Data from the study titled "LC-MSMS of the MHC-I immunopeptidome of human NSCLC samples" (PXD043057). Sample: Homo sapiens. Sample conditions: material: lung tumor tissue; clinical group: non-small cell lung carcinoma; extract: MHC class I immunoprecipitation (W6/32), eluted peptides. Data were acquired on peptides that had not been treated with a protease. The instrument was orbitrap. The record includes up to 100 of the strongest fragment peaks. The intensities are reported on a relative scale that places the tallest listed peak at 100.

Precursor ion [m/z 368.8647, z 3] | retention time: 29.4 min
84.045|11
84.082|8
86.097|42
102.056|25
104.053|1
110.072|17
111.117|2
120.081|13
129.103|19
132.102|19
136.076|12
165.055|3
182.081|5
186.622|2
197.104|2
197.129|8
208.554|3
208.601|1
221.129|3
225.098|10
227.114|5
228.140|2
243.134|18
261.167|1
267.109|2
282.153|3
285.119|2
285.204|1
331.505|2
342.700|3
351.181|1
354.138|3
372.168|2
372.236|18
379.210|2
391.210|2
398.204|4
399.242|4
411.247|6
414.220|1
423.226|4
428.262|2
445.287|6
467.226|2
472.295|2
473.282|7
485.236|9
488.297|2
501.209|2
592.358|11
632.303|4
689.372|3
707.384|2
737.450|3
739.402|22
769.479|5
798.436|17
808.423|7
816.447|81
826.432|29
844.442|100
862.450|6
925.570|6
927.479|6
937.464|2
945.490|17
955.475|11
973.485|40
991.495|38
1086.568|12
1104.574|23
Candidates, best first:
* SRKTFSHEL, very high
Modified residues: none
Elemental formula: C48H77N15O15
Monoisotopic mass: 1103.5724 Da
Protein: Protein disulfide-isomerase A3 (PDIA3, P30101)
Organism: Homo sapiens
Residues whose order the peaks leave open: S1-K3
Annotated peaks: 132.102 -> y1, 398.204 -> y3, 485.236 -> y4, 632.303 -> y5, 372.236 -> b3, 186.622 -> b3++, 473.282 -> b4, 707.384 -> b6, 844.442 -> b7, 973.485 -> b8, 243.134 -> y2-H2O, 467.226 -> y4-H2O, 227.114 -> b2-NH3, 228.140 -> b4-H2O++, 689.372 -> b6-H2O, 826.432 -> b7-H2O, 955.475 -> b8-H2O, 445.287 -> a4, 816.447 -> a7, 945.490 -> a8, 1104.574 -> p, 197.104 -> internal SH-CO, 225.098 -> internal SH, 267.109 -> internal HE, 285.204 -> internal RK, 354.138 -> internal SHE, 372.168 -> internal FSH, 501.209 -> internal FSHE, 84.045 -> immonium E-H2O, 84.082 -> immonium K-NH3, 86.097 -> immonium L/I, 102.056 -> immonium E, 110.072 -> immonium H, 120.081 -> immonium F